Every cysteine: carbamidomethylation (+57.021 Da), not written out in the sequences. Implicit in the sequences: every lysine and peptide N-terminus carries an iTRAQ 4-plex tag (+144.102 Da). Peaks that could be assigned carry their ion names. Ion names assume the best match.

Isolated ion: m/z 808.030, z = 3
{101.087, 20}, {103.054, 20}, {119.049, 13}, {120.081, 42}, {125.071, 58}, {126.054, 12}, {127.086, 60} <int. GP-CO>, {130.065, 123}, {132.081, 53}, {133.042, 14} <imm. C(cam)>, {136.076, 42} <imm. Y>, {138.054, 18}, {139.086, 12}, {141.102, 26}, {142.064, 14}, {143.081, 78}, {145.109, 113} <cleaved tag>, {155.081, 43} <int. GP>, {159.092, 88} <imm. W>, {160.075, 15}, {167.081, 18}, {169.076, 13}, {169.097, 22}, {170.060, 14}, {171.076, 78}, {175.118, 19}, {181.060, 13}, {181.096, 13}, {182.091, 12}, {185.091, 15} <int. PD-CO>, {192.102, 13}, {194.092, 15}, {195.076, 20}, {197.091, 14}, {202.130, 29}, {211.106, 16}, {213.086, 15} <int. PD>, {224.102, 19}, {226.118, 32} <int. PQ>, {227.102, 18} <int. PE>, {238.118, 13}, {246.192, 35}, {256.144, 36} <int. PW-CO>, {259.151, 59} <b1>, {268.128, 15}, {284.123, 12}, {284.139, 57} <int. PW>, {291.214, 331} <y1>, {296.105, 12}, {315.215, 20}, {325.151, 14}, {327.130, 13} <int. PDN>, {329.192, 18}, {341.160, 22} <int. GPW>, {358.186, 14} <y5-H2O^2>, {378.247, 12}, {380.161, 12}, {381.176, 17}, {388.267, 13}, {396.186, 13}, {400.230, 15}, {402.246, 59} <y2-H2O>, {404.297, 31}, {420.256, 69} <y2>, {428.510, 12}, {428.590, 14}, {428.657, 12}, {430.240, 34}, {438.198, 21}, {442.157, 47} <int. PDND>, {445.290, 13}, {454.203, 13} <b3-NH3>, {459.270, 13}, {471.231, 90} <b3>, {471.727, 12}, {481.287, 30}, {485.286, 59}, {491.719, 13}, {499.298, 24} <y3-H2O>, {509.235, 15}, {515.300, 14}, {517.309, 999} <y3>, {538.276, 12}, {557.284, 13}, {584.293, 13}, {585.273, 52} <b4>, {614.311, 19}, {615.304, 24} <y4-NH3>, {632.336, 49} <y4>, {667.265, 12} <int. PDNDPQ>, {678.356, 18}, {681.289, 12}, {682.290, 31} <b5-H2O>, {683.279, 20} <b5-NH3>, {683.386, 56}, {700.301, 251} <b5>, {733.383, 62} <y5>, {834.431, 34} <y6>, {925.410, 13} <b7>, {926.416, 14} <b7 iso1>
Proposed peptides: {"NPDNDPQGPWCYTTDPEK": 0.99}
PTMs: only the fixed ones; Elemental formula: C99[13C]6H152N26[15N]2O36S; Calculated monoisotopic mass: 2421.0787 Da; Share of listed intensity explained: 66%; From protein: Plasminogen (PLG, P00747); Species: Homo sapiens; Precursor neutral mass: 2421.068 Da; Order taken from the database: P2-D3, P6-Q7, G8-Y12

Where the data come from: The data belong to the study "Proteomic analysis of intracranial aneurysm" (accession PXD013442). The sample analysed here came from Homo sapiens. Experimental condition: material: brain vessel tissue; groups in itraq mix: control and three intracranial aneurysm subgroups (pooled). For digestion, trypsin was used. Tandem mass spectra were obtained on LTQ Orbitrap by means of HCD fragmentation.